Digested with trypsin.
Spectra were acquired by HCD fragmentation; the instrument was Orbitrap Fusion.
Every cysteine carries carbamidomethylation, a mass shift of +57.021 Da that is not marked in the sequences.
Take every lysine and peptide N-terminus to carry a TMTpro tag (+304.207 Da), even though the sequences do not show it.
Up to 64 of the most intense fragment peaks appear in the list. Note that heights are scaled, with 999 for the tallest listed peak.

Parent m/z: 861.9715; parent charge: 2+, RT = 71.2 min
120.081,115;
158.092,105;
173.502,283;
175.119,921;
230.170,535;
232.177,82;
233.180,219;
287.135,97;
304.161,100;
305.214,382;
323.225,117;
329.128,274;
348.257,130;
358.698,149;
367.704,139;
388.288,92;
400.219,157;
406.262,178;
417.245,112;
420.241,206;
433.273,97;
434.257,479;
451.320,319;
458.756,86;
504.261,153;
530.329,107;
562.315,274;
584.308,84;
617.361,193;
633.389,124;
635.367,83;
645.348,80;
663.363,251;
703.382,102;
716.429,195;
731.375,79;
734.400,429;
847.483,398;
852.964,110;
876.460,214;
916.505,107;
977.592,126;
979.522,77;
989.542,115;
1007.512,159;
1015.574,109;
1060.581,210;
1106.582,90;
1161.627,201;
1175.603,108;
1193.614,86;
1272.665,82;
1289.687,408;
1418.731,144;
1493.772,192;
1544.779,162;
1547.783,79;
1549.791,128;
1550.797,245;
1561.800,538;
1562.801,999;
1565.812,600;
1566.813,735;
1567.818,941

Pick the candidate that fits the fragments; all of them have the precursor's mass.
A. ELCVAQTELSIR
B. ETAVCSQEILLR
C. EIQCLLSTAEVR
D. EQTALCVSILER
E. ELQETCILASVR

Chosen: D (EQTALCVSILER).

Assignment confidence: near certain
Fragment assignments: y1 175.119, y2 304.161, y3 417.245, y4 530.329, y5 617.361, y6 716.429, y7 876.460, y8 989.542, y9 1060.581, y10 1161.627, y11 1289.687, y11(2+) 645.348, b1 434.257, b2 562.315, b3 663.363, b4 734.400, b5 847.483, b6 1007.512, b7 1106.582, b8 1193.614, y1-NH3 158.092, y2-NH3 287.135, y3-NH3 400.219, y11-NH3 1272.665, b8-H2O 1175.603, a1 406.262, a3 635.367, a6 979.522, precursor-H2O(2+) 852.964, intact tag 305.214